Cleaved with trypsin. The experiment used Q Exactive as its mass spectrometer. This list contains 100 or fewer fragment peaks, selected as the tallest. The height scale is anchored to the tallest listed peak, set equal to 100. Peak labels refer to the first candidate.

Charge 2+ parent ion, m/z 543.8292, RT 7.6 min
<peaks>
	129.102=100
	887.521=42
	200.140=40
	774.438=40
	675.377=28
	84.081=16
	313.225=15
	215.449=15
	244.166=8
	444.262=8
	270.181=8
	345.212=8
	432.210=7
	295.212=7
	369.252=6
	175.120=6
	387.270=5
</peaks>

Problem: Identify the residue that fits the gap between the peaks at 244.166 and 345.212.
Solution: Gap of 101.046 observed, consistent with residue mass 101.048 for threonine (T).

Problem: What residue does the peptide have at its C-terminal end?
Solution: The residue is lysine (K).

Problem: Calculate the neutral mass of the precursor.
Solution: Neutral mass = 2 × (m/z − 1.00728) = 1085.644 Da.

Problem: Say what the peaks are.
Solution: 244.166 -> y2, 345.212 -> y3, 774.438 -> y7, 887.521 -> y8, 444.262 -> y8^2, 200.140 -> b2, 313.225 -> b3, 129.102 -> y1-H2O, 295.212 -> b3-H2O, 432.210 -> int. SKDT, 84.081 -> K-NH3 immonium

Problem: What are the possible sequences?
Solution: AKLVSKDTPK (prob. 99%)

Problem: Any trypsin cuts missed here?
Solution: 2, namely after K2 and K6.